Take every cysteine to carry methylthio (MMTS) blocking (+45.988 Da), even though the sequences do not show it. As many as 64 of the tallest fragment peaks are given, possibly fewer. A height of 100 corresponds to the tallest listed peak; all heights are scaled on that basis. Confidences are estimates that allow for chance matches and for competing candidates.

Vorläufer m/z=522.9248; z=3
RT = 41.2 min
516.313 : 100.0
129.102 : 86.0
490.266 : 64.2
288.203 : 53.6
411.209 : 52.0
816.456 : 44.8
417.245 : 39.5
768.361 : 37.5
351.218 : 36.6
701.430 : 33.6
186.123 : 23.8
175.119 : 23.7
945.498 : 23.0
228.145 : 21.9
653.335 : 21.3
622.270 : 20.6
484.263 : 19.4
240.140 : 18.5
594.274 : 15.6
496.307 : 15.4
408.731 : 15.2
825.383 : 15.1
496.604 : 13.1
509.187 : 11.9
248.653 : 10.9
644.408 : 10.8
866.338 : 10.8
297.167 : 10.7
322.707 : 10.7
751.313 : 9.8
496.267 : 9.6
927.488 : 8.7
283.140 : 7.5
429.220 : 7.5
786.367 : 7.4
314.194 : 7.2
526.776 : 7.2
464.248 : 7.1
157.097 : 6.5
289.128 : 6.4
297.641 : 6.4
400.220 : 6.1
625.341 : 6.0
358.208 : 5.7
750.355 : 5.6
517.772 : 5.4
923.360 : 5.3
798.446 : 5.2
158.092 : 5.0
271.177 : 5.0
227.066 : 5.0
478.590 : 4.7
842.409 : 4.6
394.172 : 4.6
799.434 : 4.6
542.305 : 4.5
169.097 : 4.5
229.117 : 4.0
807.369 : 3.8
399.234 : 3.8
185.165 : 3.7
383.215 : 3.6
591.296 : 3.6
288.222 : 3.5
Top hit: RAS[+79.9663]NIEDGKVELR
Conf.: secure
Other contenders: nothing close
Modifications: phosphorylation on S3; Chemical formula: C61H108N21O25P; Precursor error: -2.4 ppm; Bonds covered: 10 of 12; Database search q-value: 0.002
Annotation: 158.09: y1-17; 175.12: y1; 186.12: internal-GK; 228.15: b2; 229.12: internal-VE; 271.18: y2-17; 288.20: y2; 297.17: b3-98; 314.19: y5-17^2; 322.71: y5^2; 351.22: y6^2; 399.23: y3-18; 400.22: y3-17; 408.73: y7^2; 411.21: b4-98; 417.25: y3; 464.25: y8-18^2; 490.27: precursor-98^3; 509.19: b4; 516.31: y4; 526.78: b10-98^2; 591.30: b11-98^2; 594.27: a5; 622.27: b5; 644.41: y5; 653.34: b6-98; 701.43: y6; 751.31: b6; 768.36: b7-98; 798.45: y7-18; 799.43: y7-17; 816.46: y7; 825.38: b8-98; 866.34: b7; 923.36: b8; 927.49: y8-18; 945.50: y8

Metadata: This one is from Marchantia polymorpha. Cleaved with trypsin. Data were collected with HCD fragmentation on Orbitrap Exploris 480.